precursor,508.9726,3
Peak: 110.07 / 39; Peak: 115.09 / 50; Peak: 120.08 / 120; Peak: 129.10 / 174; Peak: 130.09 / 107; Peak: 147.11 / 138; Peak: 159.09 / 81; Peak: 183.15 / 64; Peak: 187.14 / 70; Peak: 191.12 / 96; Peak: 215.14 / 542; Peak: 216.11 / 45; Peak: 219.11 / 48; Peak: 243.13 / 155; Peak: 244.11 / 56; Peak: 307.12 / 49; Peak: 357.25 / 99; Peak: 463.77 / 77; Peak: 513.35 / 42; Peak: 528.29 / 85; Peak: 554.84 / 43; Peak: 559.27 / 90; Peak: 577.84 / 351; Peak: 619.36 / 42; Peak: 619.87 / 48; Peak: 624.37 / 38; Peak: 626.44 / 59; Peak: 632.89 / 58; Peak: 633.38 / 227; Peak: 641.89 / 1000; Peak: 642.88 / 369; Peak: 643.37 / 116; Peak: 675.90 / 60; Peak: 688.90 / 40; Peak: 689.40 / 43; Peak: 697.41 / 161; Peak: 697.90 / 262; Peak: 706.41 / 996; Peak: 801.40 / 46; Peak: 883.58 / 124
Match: IEGWRGTVIRPIK (almost certain, 99%)
Molecular formula: C70H117N21O17 | Precursor error: +1.5 ppm | Explained intensity: 69% | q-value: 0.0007 | From protein: Putative Small-conductance mechanosensitive channel MscS (NITMOv2_2519, A0A0K2GEC1) | Protein positions: 174-186 | Organism: Nitrospira moscoviensis | Residues the ladder does not order: G3-R5, G6-V8, P11-I12
Assigned peaks: 129.10 = y(1)-H2O, 130.09 = y(1)-NH3, 147.11 = y(1), 159.09 = imm W, 215.14 = a(2), 216.11 = int. GW-CO, 243.13 = b(2), 244.11 = int. GW, 357.25 = y(3), 513.35 = y(4), 626.44 = y(5), 632.89 = y(11)-H2O++, 633.38 = y(11)-NH3++, 641.89 = y(11)++, 697.41 = y(12)-H2O++, 697.90 = y(12)-NH3++, 706.41 = y(12)++, 883.58 = y(8)

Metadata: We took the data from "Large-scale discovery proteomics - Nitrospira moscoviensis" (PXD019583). The sample is from Nitrospira moscoviensis. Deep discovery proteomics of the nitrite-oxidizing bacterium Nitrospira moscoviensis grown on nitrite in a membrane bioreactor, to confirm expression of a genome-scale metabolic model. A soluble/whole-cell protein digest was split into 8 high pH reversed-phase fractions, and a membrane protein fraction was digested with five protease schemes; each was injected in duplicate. Experimental condition: strain: M-1; genome: NZ_CP011801.1; material: cells; medium: NOB mineral salts medium with nitrite; setting: membrane bioreactor, steady state; extract: membrane protein fraction (DDM solubilised). Protease used: trypsin. Instrument of acquisition: Q Exactive.